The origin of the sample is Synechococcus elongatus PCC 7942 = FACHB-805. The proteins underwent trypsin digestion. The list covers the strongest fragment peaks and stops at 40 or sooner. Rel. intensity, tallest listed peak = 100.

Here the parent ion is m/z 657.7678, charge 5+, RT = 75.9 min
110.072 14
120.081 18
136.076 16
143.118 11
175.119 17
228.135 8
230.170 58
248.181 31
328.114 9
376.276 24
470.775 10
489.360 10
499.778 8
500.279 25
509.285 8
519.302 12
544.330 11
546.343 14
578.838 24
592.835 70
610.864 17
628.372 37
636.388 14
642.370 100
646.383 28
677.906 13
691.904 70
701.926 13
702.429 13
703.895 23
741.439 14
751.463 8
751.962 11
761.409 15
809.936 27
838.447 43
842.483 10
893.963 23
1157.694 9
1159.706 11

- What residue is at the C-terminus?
  Lysine (K).

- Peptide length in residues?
  The peptide has 25 residues.

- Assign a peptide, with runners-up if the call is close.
  (tmt)-EQRPSLPFVVVQGPDDAEFVAELRK(tmt)
Confidence in the match: very strong
Could also be: n/a

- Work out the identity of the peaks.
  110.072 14 ?
120.081 18 Imm-F
136.076 16 ?
143.118 11 ?
175.119 17 ?
228.135 8 int(VQ)
230.170 58 intact tag
248.181 31 ?
328.114 9 int(PDD)
376.276 24 y1
470.775 10 b6^2
489.360 10 ?
499.778 8 ?
500.279 25 ?
509.285 8 ?
519.302 12 b7^2
544.330 11 ?
546.343 14 y7^2
578.838 24 ?
592.835 70 b8^2
610.864 17 y8^2
628.372 37 ?
636.388 14 ?
642.370 100 b9^2
646.383 28 y9^2
677.906 13 ?
691.904 70 b10^2
701.926 13 ?
702.429 13 ?
703.895 23 y10^2
741.439 14 b11^2
751.463 8 ?
751.962 11 ?
761.409 15 y11^2
809.936 27 y12^2
838.447 43 y13^2
842.483 10 ?
893.963 23 y14-NH3^2
1157.694 9 ?
1159.706 11 ?

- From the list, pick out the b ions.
  b6, b7, b8, b9, b10 and b11.

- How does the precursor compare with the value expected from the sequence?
  Error +1.7 ppm vs. calculated m/z 657.7667.

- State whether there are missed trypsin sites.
  1; cleavage was missed after R24.